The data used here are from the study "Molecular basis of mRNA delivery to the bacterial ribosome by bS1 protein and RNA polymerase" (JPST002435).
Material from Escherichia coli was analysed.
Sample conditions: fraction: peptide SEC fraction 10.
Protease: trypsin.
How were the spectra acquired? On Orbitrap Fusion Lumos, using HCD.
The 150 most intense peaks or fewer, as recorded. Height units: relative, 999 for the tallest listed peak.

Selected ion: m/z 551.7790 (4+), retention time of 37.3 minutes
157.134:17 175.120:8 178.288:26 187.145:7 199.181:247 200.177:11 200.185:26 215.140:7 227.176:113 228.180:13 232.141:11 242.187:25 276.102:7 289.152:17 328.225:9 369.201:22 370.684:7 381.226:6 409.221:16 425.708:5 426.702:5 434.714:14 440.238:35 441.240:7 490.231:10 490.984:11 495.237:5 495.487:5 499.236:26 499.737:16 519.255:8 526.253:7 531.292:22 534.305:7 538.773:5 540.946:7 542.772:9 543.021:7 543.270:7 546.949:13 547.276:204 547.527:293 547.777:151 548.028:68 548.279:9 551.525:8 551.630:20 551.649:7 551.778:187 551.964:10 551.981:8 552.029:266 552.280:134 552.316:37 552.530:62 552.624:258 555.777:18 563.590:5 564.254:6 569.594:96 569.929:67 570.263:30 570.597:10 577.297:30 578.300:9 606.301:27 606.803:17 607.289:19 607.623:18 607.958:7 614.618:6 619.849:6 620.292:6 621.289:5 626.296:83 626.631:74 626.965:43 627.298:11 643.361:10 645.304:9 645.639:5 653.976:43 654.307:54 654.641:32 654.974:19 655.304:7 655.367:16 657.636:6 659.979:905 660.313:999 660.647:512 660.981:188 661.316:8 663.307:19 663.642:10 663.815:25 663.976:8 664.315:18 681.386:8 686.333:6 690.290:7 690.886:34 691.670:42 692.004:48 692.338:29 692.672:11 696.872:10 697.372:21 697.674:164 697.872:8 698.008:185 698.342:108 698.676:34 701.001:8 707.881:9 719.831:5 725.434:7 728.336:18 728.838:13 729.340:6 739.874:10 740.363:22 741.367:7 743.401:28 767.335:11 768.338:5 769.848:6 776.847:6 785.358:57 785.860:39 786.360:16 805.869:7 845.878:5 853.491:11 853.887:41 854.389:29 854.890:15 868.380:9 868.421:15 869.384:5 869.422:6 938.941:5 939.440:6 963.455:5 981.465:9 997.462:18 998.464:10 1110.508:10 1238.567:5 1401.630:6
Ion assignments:
- 175.120: y1
- 187.145: int. LT-CO
- 199.181: a2
- 200.185: a2+i
- 215.140: int. LT
- 227.176: b2
- 228.180: b2+i
- 232.141: y2
- 289.152: y5^2
- 328.225: b3
- 369.201: y3
- 370.684: y6^2
- 409.221: int. TGIH
- 434.714: y7^2
- 440.238: y4
- 441.240: y4+i
- 490.231: y8-H2O^2
- 495.237: y17^4
- 495.487: y17^4+i
- 499.236: y8^2
- 499.737: y8^2+i
- 538.773: b10-H2O^2
- 547.276: precursor-H2O^4
- 547.527: precursor-NH3^4
- 547.777: precursor-NH3^4+i
- 548.028: precursor-NH3^4+2i
- 548.279: precursor-NH3^4+3i
- 551.778: precursor^4
- 552.029: precursor^4+i
- 552.280: precursor^4+2i
- 552.530: precursor^4+3i
- 555.777: y9^2
- 569.594: y14^3
- 569.929: y14^3+i
- 570.263: y14^3+2i
- 570.597: y14^3+3i
- 577.297: y5
- 578.300: y5+i
- 606.301: y10^2
- 606.803: y10^2+i
- 607.289: y15^3
- 607.623: y15^3+i
- 607.958: y15^3+2i
- 626.296: y16^3
- 626.631: y16^3+i
- 626.965: y16^3+2i
- 627.298: y16^3+3i
- 659.979: y17^3
- 660.313: y17^3+i
- 660.647: y17^3+2i
- 660.981: y17^3+3i
- 663.815: y11^2
- 664.315: y11^2+i
- 697.674: y18^3
- 698.008: y18^3+i
- 698.342: y18^3+2i
- 698.676: y18^3+3i
- 728.336: y12^2
- 728.838: y12^2+i
- 729.340: y12^2+2i
- 740.363: y6
- 741.367: y6+i
- 776.847: y13-NH3^2
- 785.358: y13^2
- 785.860: y13^2+i
- 786.360: y13^2+2i
- 853.887: y14^2
- 854.389: y14^2+i
- 854.890: y14^2+2i
- 868.421: y7
- 869.422: y7+i
- 938.941: y16^2
- 939.440: y16^2+i
- 997.462: y8
- 998.464: y8+i
Best hit: LLTGIHNEDTIEQYHAHGR (firm, 99%)
Mods: none
Monoisotopic mass: 2203.0770 Da
Error: +4.5 ppm
Matched intensity: 83%
Bonds covered: 18 of 18
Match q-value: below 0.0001
Stretches of unproven order: none